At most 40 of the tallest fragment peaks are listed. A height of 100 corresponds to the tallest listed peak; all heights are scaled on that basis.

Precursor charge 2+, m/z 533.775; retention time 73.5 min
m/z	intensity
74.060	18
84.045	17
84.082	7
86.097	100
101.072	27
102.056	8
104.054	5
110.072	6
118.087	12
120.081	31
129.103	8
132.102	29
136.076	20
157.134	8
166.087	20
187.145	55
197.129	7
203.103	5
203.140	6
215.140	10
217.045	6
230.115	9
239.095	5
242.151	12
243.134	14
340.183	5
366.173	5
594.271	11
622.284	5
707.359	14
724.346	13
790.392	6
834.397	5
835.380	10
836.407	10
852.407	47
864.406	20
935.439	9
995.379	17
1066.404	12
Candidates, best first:
  TLQTYQEAL (probable)
Chemical formula: C47H75N11O17 | Calculated mass: 1065.5342 Da | Cleavages seen: 4 of 8 | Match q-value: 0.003 | Protein: Small ribosomal subunit protein mS22 (MRPS22, P82650)
Fragment matches: 74.060 -> a1, 84.045 -> immonium E-H2O, 86.097 -> immonium L/I, 101.072 -> immonium Q, 102.056 -> immonium E, 132.102 -> y1, 136.076 -> immonium Y, 187.145 -> a2, 197.129 -> b2-H2O, 203.140 -> y2, 215.140 -> b2, 230.115 -> int(QT), 242.151 -> int(LQ), 724.346 -> y6, 834.397 -> y7-H2O, 835.380 -> y7-NH3, 836.407 -> a7, 852.407 -> y7, 864.406 -> b7, 935.439 -> b8

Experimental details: This one is from Homo sapiens. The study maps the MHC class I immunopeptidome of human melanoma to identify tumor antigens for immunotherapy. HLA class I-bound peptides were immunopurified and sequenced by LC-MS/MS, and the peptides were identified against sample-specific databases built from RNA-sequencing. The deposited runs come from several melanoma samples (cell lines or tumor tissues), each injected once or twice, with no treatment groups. Sample conditions: extract: MHC class I immunoprecipitated peptides. Undigested sample; no protease applied. The instrument used was orbitrap.